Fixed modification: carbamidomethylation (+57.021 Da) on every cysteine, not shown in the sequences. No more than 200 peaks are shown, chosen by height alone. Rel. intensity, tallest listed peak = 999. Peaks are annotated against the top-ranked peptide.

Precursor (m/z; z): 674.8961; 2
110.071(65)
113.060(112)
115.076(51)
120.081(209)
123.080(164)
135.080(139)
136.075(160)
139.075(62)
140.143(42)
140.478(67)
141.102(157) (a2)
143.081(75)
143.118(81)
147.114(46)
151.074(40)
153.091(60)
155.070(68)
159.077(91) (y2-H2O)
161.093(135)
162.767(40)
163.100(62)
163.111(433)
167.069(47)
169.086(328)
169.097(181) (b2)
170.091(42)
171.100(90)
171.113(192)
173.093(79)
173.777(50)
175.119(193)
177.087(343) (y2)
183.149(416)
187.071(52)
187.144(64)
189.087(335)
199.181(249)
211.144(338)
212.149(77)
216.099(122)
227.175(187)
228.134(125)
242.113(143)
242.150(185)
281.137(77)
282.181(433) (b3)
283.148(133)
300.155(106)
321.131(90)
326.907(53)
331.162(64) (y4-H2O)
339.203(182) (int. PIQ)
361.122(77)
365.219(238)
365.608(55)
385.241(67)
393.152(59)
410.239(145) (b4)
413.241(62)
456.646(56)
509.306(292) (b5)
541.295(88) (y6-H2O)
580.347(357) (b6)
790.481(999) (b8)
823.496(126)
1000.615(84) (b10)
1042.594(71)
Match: APIQVAPIPLATSA (high, 99%)
Formula: C62H105N15O18
Monoisotopic mass: 1347.7762 Da
Error: +1.1 ppm
Matched intensity: 34%
Bonds covered: 8 of 13
Species: Synechococcus elongatus
Precursor neutral mass: 1347.778 Da
Order taken from the database: A1-P2, P7-I8, P9-L10, A11-T12, S13-A14

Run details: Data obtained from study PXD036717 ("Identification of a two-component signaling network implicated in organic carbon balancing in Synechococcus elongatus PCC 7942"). Species sampled: Synechococcus elongatus PCC 7942 = FACHB-805. Conditions of this sample: strain: PCC 7942; material: cells; genotype: sucrose export strain (CscB-SPS); extract: streptavidin-enriched biotinylated proteins; comparison: CikB-APEX2 bait versus parent strain without fusion. Enzymatic digestion was performed using trypsin. Spectrometer: Q Exactive. Note that fragments of known charge are reported as if singly charged.